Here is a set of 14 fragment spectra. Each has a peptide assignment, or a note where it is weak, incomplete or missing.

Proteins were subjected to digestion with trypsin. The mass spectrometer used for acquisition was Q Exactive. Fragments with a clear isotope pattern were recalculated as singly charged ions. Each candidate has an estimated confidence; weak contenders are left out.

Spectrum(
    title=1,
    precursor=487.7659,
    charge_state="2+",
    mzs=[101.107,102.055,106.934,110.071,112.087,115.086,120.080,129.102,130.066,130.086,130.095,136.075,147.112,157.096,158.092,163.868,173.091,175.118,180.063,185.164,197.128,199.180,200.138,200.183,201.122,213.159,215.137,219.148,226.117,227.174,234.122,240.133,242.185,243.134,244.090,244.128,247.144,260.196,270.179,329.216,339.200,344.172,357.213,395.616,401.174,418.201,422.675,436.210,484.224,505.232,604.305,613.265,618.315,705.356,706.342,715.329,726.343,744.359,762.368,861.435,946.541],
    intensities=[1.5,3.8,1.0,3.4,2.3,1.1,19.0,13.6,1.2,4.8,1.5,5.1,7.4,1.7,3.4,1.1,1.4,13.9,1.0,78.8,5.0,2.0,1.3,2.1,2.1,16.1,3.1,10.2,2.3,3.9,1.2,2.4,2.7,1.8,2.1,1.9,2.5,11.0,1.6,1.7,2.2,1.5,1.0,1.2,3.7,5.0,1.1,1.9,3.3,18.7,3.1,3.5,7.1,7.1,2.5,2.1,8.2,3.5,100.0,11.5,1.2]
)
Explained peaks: 175.118 (y1+ +R), 418.201 (y4+ +GGE), 505.232 (y5+ +S), 618.315 (y6+ +L), 762.368 (y8+ +GS), 861.435 (y9+ +V), 213.159 (b2+ +LV), 270.179 (b3+ +G), 357.213 (b4+ +S), 158.092 (y1-NH3+), 401.174 (y4-NH3+), 344.172 (y7-H2O++), 744.359 (y8-H2O+), 339.200 (b4-H2O+), 185.164 (a2+), 242.185 (a3+), 329.216 (a4+), 129.102 (int(VG-CO)), 157.096 (int(VG)), 201.122 (int(SL)), 226.117 (int(VGS-H2O)), 244.090 (int(GGE)), 244.128 (int(VGS)), 102.055 (E immonium), 112.087 (R-NH3 immonium)
Rank 1: LVGSLSGGER [0.98]
Modified residues: none

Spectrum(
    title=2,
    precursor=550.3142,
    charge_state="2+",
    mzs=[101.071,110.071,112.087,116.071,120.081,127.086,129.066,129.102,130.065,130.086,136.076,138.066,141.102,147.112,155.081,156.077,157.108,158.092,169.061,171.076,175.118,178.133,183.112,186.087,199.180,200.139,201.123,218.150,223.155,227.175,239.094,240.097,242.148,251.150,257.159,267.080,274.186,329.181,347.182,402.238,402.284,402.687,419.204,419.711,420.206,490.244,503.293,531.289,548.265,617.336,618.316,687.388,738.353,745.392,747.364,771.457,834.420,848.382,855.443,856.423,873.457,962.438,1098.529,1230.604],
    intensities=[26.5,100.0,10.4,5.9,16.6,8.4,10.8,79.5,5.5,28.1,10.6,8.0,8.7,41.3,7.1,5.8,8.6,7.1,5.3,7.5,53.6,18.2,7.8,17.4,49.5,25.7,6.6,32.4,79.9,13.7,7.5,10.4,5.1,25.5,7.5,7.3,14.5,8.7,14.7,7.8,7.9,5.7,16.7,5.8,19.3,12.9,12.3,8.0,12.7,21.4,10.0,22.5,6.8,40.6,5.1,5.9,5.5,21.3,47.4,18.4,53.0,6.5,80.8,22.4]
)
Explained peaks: 175.118 (y1+ +R), 274.186 (y2+ +V), 503.293 (y4+ +TQ), 617.336 (y5+ +N), 745.392 (y6+ +Q), 873.457 (y7+ +Q), 227.175 (b2+ +LL), 157.108 (y1-H2O+), 158.092 (y1-NH3+), 257.159 (y2-NH3+), 855.443 (y7-H2O+), 856.423 (y7-NH3+), 199.180 (a2+), 329.181 (int(TQV)), 101.071 (Q immonium), 112.087 (R-NH3 immonium)
Rank 1: LLQQNTQVR [0.98]
Modified residues: none

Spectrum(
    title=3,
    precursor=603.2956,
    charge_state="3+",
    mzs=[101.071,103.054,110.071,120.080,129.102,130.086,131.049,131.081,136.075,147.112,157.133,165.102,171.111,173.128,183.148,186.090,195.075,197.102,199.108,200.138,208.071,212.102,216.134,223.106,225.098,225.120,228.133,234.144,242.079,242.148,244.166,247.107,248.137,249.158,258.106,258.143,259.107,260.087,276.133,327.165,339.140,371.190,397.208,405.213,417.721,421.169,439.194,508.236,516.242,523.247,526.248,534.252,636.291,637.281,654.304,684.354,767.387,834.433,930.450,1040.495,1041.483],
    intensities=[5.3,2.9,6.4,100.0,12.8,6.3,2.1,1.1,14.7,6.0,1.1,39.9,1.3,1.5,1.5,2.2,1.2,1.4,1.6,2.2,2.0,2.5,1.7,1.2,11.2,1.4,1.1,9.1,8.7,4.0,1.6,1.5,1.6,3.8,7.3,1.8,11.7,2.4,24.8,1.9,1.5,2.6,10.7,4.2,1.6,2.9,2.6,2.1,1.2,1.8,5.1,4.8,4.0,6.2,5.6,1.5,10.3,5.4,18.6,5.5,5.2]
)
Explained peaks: nothing assigned
Rank 1: none found

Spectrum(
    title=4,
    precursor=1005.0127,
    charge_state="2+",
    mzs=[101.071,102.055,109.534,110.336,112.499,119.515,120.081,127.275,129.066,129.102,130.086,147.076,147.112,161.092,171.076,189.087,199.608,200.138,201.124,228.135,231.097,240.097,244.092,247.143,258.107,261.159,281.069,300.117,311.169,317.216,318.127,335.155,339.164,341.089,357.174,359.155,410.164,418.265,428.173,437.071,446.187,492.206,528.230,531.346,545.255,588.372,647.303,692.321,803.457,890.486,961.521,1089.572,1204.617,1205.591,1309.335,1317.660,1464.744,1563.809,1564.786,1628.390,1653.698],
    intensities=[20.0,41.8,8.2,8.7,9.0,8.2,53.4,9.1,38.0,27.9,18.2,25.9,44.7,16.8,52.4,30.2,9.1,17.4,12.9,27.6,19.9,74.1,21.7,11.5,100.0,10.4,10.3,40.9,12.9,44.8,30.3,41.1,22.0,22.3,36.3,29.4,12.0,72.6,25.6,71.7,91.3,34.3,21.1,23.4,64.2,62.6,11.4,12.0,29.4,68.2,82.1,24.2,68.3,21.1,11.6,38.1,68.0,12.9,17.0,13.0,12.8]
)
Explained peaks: nothing assigned
Rank 1: unknown

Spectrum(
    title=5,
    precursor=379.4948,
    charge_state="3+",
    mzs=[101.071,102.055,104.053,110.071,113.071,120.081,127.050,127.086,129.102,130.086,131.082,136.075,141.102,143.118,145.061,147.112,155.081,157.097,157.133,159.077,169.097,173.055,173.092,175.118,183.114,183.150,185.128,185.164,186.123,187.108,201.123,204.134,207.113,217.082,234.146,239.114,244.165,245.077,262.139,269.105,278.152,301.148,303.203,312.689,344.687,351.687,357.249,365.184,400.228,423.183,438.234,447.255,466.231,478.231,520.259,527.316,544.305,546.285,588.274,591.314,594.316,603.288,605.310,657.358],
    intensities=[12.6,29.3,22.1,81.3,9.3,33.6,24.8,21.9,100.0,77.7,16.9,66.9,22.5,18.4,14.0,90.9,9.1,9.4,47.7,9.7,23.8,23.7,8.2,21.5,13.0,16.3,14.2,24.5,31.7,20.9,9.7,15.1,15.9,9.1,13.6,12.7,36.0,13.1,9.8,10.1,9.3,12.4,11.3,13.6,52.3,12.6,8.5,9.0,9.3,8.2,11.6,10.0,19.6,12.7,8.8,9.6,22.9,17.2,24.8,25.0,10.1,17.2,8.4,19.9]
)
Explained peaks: 147.112 (y1+ +K), 278.152 (y2+ +M), 365.184 (y3+ +S), 466.231 (y4+ +T), 603.288 (y5+ +H), 159.077 (b2+ +TG), 129.102 (y1-H2O+), 130.086 (y1-NH3+), 423.183 (y7-H2O++), 131.082 (a2+), 102.055 (E immonium), 104.053 (M immonium), 110.071 (H immonium)
Rank 1: TGDEMHTSMK [0.95]
Modified residues: none

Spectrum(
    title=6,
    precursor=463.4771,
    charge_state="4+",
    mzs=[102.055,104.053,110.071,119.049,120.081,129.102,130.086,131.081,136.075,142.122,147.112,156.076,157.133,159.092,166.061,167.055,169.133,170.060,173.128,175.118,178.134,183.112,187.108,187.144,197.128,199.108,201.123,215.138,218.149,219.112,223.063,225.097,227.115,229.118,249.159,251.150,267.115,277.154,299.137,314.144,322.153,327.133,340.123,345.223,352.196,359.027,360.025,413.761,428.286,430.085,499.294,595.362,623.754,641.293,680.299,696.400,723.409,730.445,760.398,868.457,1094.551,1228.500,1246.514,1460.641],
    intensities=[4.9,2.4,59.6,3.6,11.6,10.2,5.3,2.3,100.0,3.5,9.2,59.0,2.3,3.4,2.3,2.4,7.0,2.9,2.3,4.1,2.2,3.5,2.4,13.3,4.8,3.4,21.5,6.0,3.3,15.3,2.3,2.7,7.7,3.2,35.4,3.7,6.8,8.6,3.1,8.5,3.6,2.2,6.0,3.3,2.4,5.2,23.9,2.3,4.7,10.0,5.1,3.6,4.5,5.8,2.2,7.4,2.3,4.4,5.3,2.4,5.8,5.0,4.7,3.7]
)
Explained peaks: nothing assigned
Rank 1: unknown

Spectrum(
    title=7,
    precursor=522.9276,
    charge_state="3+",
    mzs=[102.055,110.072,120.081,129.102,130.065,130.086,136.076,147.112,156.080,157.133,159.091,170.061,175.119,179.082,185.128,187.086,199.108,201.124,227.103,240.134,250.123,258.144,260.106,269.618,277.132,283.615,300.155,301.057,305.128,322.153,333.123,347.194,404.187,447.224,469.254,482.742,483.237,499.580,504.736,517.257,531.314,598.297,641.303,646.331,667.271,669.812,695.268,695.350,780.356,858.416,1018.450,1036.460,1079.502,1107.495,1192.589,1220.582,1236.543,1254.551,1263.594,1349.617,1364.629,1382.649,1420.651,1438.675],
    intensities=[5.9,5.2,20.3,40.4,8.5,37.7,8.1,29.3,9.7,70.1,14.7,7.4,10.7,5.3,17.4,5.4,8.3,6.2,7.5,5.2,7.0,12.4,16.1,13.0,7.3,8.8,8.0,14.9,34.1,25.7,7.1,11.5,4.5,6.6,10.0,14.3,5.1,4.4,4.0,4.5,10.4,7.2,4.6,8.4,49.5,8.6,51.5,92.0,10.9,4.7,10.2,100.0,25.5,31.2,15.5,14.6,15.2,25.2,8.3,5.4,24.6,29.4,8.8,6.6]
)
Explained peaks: nothing assigned
Rank 1: no peptide assigned

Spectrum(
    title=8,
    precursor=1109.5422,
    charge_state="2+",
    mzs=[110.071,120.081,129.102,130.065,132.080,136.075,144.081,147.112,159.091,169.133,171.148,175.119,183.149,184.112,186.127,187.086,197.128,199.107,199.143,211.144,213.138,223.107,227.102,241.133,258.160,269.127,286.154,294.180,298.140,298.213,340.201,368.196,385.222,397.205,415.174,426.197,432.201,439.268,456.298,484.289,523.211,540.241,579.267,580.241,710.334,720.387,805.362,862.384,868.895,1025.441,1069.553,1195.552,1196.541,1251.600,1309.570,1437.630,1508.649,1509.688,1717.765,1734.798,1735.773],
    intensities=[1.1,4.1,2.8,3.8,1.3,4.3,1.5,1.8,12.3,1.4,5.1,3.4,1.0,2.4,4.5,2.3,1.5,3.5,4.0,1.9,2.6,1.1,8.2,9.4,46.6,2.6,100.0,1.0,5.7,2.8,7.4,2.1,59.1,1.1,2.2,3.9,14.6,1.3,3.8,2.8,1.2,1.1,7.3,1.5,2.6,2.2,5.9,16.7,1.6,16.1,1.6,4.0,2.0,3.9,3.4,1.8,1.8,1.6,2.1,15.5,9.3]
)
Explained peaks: nothing assigned
Rank 1: no reliable match

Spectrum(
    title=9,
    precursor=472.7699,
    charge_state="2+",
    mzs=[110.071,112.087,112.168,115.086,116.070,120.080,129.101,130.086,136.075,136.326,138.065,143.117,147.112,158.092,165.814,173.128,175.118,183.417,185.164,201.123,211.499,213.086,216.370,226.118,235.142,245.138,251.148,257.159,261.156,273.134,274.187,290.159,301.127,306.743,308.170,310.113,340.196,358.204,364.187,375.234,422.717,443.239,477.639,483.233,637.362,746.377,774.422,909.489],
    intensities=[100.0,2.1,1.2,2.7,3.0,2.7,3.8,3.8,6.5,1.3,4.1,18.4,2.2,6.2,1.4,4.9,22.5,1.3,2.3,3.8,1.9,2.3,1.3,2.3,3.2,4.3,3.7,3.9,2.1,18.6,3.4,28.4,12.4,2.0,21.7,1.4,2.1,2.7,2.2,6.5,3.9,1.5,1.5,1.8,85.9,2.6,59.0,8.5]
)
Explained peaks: 175.118 (y1+ +R), 274.187 (y2+ +V), 375.234 (y3+ +T), 637.362 (y5+ +YV), 774.422 (y6+ +H), 308.170 (b3+ +GLH), 158.092 (y1-NH3+), 257.159 (y2-NH3+), 358.204 (y3-NH3+), 290.159 (b3-H2O+), 143.117 (a2+), 173.128 (int(VT-CO)), 201.123 (int(VT)), 251.148 (int(LH)), 273.134 (int(HY-CO)), 301.127 (int(HY)), 364.187 (int(YVT)), 110.071 (H immonium), 112.087 (R-NH3 immonium), 136.075 (Y immonium)
Rank 1: GLHYVTVR [0.80]

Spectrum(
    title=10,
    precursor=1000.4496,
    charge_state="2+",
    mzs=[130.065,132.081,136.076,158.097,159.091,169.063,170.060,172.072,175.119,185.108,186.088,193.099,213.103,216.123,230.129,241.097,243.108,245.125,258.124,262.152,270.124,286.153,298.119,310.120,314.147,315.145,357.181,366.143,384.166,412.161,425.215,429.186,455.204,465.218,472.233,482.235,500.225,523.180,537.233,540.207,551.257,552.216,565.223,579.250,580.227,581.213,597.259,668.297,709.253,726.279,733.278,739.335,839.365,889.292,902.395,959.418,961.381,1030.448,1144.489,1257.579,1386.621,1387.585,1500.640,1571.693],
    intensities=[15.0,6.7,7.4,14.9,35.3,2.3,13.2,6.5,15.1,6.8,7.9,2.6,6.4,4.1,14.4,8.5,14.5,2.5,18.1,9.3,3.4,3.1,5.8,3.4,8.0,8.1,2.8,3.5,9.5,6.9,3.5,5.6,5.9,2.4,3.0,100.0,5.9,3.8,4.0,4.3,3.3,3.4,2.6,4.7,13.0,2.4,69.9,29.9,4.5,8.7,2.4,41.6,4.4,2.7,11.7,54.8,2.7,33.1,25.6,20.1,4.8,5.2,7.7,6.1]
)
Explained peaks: nothing assigned
Rank 1: not identified

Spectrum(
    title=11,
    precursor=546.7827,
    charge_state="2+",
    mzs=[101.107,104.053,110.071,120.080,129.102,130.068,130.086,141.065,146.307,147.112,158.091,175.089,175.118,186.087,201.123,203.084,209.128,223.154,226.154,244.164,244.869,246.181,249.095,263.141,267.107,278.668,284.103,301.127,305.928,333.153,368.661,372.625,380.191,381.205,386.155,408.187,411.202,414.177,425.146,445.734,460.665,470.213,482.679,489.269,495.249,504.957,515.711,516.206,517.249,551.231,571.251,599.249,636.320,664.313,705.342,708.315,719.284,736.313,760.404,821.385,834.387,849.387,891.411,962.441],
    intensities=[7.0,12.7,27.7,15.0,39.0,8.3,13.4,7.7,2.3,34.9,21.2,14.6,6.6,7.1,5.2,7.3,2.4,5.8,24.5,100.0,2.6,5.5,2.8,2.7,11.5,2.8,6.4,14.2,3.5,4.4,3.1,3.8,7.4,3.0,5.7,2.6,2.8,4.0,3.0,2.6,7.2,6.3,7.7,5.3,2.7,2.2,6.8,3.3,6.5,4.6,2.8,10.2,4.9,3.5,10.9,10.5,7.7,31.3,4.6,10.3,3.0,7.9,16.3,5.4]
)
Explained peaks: 147.112 (y1+ +K), 244.164 (y2+ +P), 760.404 (y6+), 186.087 (b2+ +NA), 333.153 (b3+ +F), 470.213 (b4+ +H), 599.249 (b5+ +E), 736.313 (b6+ +H), 368.661 (b6++), 849.387 (b7+ +I), 129.102 (y1-H2O+), 130.086 (y1-NH3+), 226.154 (y2-H2O+), 445.734 (y7-NH3++), 719.284 (b6-NH3+), 158.091 (a2+), 708.315 (a6+), 249.095 (int(HE-H2O)), 267.107 (int(HE)), 380.191 (int(EHI)), 414.177 (int(FHE)), 517.249 (int(HEHI)), 551.231 (int(FHEH)), 101.107 (K immonium), 110.071 (H immonium), 120.080 (F immonium)
Rank 1: NAFHEHIPK [0.90]
Modified residues: none

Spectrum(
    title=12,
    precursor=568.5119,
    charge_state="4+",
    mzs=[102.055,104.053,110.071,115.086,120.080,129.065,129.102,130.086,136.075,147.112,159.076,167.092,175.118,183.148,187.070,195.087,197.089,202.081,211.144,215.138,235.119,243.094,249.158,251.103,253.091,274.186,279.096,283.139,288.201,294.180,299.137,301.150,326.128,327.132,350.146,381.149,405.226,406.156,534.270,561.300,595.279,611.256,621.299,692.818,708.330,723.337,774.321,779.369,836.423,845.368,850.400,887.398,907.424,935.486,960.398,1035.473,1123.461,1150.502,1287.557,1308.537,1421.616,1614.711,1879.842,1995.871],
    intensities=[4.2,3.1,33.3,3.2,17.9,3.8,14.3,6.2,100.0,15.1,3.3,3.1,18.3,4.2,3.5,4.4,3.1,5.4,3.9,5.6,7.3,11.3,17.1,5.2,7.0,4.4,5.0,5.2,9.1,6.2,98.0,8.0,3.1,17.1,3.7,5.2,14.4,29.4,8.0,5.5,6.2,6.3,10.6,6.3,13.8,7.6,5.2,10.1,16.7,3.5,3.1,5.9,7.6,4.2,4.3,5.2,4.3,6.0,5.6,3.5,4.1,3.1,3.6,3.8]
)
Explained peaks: 147.112 (y1+ +K), 850.400 (y7+), 723.337 (y12++), 611.256 (b9++), 1308.537 (b10+ +S), 1421.616 (b11+ +I), 129.102 (y1-H2O+), 130.086 (y1-NH3+), 102.055 (E immonium), 104.053 (M immonium), 110.071 (H immonium)
Rank 1: (+42.01)-M(+15.99)SRQQHEEHSIDSMRVDK [0.75]

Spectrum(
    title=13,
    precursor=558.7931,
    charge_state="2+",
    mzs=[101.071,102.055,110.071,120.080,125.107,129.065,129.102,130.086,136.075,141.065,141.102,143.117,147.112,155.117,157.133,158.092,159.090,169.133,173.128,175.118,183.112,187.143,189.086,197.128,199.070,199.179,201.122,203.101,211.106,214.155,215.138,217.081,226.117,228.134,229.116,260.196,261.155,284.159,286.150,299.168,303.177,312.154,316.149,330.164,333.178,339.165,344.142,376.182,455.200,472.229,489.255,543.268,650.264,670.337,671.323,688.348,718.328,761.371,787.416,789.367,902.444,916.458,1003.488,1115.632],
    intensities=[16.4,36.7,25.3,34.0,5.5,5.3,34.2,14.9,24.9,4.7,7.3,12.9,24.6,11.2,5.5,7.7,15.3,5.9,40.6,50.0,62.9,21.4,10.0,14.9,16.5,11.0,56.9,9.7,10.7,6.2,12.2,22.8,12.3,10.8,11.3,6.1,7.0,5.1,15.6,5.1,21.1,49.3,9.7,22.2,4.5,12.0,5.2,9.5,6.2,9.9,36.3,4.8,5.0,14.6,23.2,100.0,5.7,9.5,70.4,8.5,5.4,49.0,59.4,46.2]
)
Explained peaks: 175.118 (y1+ +R), 303.177 (y2+ +Q), 489.255 (y3+ +W), 688.348 (y5+ +QA), 787.416 (y6+ +V), 916.458 (y7+ +E), 1003.488 (y8+ +S), 201.122 (b2+ +LS), 330.164 (b3+ +E), 158.092 (y1-NH3+), 286.150 (y2-NH3+), 472.229 (y3-NH3+), 543.268 (y4-NH3+), 671.323 (y5-NH3+), 183.112 (b2-H2O+), 312.154 (b3-H2O+), 173.128 (a2+), 189.086 (int(SE-CO)), 199.070 (int(SE-H2O)), 211.106 (int(EV-H2O)), 217.081 (int(SE)), 228.134 (int(VQ)), 229.116 (int(EV)), 299.168 (int(VQA)), 316.149 (int(SEV)), 101.071 (Q immonium), 102.055 (E immonium), 159.090 (W immonium)
Rank 1: LSEVQAWQR [0.99]
Modified residues: none

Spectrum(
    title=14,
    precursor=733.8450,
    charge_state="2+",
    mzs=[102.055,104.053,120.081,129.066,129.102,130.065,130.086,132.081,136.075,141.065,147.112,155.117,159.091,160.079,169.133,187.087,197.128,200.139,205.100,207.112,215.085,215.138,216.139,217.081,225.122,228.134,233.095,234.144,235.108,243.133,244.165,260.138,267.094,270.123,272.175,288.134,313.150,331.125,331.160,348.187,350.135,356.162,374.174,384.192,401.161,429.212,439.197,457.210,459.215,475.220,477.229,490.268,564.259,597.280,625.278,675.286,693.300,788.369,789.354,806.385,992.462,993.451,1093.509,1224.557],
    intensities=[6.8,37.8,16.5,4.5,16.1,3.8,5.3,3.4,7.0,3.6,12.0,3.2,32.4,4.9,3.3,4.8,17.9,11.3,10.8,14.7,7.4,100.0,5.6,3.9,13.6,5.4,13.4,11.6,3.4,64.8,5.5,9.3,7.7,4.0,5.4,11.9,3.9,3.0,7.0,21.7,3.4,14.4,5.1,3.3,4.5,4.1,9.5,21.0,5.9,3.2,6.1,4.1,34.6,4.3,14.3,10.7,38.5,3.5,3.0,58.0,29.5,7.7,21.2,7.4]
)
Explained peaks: 147.112 (y1+ +K), 234.144 (y2+ +S), 348.187 (y3+ +N), 477.229 (y4+ +E), 1093.509 (y9+), 1224.557 (y10+ +M), 243.133 (b2+ +EL), 374.174 (b3+ +M), 129.102 (y1-H2O+), 130.086 (y1-NH3+), 331.160 (y3-NH3+), 459.215 (y4-H2O+), 225.122 (b2-H2O+), 356.162 (b3-H2O+), 102.055 (a1+), 215.138 (a2+), 331.125 (int(ENS)), 104.053 (M immonium), 159.091 (W immonium), 216.139 (a2+ iso1)
Rank 1: ELMAW(+15.99)LETENSK [0.55]